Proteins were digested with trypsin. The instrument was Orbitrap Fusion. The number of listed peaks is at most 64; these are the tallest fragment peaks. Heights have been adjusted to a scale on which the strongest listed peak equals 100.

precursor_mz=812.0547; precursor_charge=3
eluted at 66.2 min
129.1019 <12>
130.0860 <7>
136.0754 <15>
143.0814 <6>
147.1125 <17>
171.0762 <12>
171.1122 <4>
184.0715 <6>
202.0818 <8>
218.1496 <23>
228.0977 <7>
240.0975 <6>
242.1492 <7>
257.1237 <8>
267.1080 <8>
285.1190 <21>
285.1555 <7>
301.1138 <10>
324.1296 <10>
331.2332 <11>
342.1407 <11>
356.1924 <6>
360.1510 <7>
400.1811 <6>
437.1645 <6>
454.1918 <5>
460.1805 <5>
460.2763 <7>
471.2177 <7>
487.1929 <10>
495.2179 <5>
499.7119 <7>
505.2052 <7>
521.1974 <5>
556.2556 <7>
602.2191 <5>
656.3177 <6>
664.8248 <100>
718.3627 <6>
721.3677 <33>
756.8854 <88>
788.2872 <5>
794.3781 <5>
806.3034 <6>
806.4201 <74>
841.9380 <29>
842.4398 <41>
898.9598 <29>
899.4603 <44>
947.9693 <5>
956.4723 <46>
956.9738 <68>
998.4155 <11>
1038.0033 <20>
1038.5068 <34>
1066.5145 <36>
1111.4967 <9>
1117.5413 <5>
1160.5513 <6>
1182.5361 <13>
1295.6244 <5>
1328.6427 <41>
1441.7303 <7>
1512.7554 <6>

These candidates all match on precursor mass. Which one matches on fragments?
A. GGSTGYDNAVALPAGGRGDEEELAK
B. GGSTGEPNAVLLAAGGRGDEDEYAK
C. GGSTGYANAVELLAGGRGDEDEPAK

Chosen: A (GGSTGYDNAVALPAGGRGDEEELAK). Totals of matched b and y ions: 20 for A, 7 for B and 8 for C.

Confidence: 99%
Peak annotations: [(147.1125, "y1 +K"), (218.1496, "y2 +A"), (331.2332, "y3 +L"), (460.2763, "y4 +E"), (718.3627, "y6 +EE"), (1160.5513, "y11"), (1328.6427, "y13 +PA"), (664.8248, "y13^2"), (1441.7303, "y14 +L"), (721.3677, "y14^2"), (1512.7554, "y15 +A"), (756.8854, "y15^2"), (806.4201, "y16^2 +V"), (841.9380, "y17^2 +A"), (898.9598, "y18^2 +N"), (956.4723, "y19^2 +D"), (1038.0033, "y20^2 +Y"), (1066.5145, "y21^2 +G"), (202.0818, "b3 +GGS"), (360.1510, "b5 +TG"), (129.1019, "y1-H2O"), (130.0860, "y1-NH3"), (656.3177, "y13-NH3^2"), (184.0715, "b3-H2O"), (285.1190, "b4-H2O"), (342.1407, "b5-H2O"), (505.2052, "b6-H2O"), (171.1122, "internal-AV"), (242.1492, "internal-AVA"), (285.1555, "internal-NAV"), (301.1138, "internal-DNA"), (356.1924, "internal-NAVA"), (400.1811, "internal-DNAV"), (437.1645, "internal-TGYD"), (136.0754, "Imm-Y"), (842.4398, "y17^2 iso1"), (899.4603, "y18^2 iso1"), (956.9738, "y19^2 iso1"), (1038.5068, "y20^2 iso1")]